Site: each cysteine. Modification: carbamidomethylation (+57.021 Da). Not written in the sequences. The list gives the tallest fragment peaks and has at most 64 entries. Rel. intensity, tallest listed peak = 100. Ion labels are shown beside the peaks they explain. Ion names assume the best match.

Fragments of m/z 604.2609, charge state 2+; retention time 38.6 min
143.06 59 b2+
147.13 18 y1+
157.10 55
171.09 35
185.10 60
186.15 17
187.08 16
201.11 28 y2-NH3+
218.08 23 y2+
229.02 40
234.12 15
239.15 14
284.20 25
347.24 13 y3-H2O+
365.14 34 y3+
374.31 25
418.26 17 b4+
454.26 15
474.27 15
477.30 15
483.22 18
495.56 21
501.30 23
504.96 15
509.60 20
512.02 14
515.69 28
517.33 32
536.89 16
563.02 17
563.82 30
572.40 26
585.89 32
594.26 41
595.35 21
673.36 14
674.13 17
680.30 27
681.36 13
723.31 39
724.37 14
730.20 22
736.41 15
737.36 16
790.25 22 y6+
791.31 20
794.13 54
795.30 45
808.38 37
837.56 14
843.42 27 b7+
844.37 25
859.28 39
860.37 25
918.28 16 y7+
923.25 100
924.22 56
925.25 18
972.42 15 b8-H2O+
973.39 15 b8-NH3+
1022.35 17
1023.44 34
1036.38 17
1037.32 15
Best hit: AAM[Oxidation]QYM[Oxidation]DFAK
Confidence: 0.99
Alternative assignments: none in contention
Precursor mass error: +1.9 ppm | Matched intensity: 17% | From protein: CobQ/CobB/MinD/ParA nucleotide binding domain protein (HMPREF0389_01216, D6GSX9) | Organism: Filifactor alocis | Neutral mass: 1206.507 Da | Order not fixed by the main ion series: Y5-D7

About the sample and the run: Sampled organism(s): Filifactor alocis. Recorded for this sample: material: cells; medium: fastidious anaerobe agar; time: 3 days; extract: tryptic digest (PreOmics iST). Proteins were subjected to digestion with trypsin. Instrument: Orbitrap Fusion; fragmentation: HCD. Fragment masses are of low resolution, good to about 0.5 m/z.